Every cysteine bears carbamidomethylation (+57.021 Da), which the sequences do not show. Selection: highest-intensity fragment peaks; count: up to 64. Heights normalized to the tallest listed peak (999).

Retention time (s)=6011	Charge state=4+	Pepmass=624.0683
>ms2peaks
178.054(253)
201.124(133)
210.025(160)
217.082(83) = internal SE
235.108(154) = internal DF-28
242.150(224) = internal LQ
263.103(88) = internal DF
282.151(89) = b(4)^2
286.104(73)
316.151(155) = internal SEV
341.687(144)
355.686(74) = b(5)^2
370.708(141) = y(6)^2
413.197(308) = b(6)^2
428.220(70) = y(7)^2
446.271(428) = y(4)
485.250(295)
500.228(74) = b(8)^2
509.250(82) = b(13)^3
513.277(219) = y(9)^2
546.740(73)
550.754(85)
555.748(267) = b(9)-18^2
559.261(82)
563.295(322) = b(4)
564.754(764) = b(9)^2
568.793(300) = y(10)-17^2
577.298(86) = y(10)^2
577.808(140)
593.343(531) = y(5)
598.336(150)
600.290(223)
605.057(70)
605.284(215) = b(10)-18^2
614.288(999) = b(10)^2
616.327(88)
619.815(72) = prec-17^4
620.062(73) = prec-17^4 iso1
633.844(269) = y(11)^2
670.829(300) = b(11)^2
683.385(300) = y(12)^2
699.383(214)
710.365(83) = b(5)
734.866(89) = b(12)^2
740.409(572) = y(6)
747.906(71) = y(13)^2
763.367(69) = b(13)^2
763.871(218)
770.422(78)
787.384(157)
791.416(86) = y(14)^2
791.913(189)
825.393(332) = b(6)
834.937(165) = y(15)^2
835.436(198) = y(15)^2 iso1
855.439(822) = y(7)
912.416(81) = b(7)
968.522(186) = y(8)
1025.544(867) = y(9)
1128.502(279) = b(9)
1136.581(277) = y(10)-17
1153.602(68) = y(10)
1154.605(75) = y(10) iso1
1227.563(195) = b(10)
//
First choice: RKYDFDSSEVLQGLDFFGNKK
Match confidence: high, 99%
Modified residues: none | Elemental formula: C113H169N29O35 | Protein match: Probable ATP-dependent RNA helicase DDX52 (DDX52, Q9Y2R4) | Protein positions: 33-53 | Protein's organism: Homo sapiens | Neutral mass: 2492.244 Da

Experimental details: This one is from Homo sapiens. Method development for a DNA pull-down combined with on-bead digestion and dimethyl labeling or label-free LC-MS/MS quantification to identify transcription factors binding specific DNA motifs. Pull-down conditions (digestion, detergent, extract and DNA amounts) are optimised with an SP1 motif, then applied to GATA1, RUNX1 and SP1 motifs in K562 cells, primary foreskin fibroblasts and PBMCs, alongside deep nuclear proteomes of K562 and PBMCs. Experimental condition: treatment: SP1 motif DNA; method: label-free; reduction/alkylation: DTT and iodoacetamide. The digestion used trypsin. Ions fragmented via HCD.